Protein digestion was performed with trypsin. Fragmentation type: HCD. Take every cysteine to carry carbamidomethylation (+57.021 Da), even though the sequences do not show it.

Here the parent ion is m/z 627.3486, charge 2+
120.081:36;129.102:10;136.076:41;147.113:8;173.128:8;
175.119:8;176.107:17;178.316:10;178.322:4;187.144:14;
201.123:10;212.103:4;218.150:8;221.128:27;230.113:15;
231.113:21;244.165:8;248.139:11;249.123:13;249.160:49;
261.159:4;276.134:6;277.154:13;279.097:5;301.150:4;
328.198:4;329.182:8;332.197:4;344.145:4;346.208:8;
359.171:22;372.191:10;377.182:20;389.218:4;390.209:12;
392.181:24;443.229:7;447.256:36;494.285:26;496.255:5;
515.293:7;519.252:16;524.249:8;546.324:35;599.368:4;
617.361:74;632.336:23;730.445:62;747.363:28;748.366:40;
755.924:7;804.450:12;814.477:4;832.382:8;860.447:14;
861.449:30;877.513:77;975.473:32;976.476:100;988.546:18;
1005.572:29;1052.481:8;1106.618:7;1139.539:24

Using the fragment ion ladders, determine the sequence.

The precursor at m/z 627.3486, charge 2+, has a neutral mass of 1252.683 Da.

Starting from water plus a proton (19.018), the y series reads from the C-terminus:
y1 147.113: +128.095 = K
y2 218.150: +71.037 = A
y3 346.208: +128.058 = Q
y4 447.256: +101.048 = T
y5 546.324: +99.068 = V
y6 617.361: +71.037 = A
y7 730.445: +113.084 = L/I
y8 877.513: +147.068 = F
y9 1005.572: +128.059 = Q
y10 1106.618: +101.046 = T
Beyond the last y ion, up to the whole peptide (MH+): 147.07 = F

The b ladder begins at 1.007 (a proton) and is read from the N-terminus:
b2 249.123: +248.116 = possibly F + T (order not shown)
b3 377.182: +128.059 = Q
b4 524.249: +147.067 = F

FTQFLAVTQAK matches; calculated mass 1252.682 Da. The masses do not tell L from I, so that choice is not read from the ladders.

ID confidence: very strong, 99%
Ion assignments:
mz,ion
120.081,imm(F)
129.102,y1-H2O
147.113,y1
201.123,y2-NH3
212.103,int(TQ-H2O)
218.150,y2
221.128,a2
230.113,int(TQ)
231.113,b2-H2O
248.139,int(QF-CO)
249.123,b2
261.159,int(FL)
276.134,int(QF)
301.150,int(TQA)
328.198,y3-H2O
329.182,y3-NH3
332.197,int(FLA)
346.208,y3
359.171,b3-H2O
377.182,b3
389.218,int(QFL)
447.256,y4
494.285,y9-H2O^2
496.255,a4
524.249,b4
546.324,y5
617.361,y6
730.445,y7
877.513,y8
988.546,y9-NH3
1005.572,y9
1106.618,y10
Apparently also in the isolation window: LYDLDIESGAR [z=2] - y1 175.119, b2 277.154, y4 390.209, b3 392.181, y5 519.252, y6 632.336, y7 747.363, y8 860.447, y9 975.473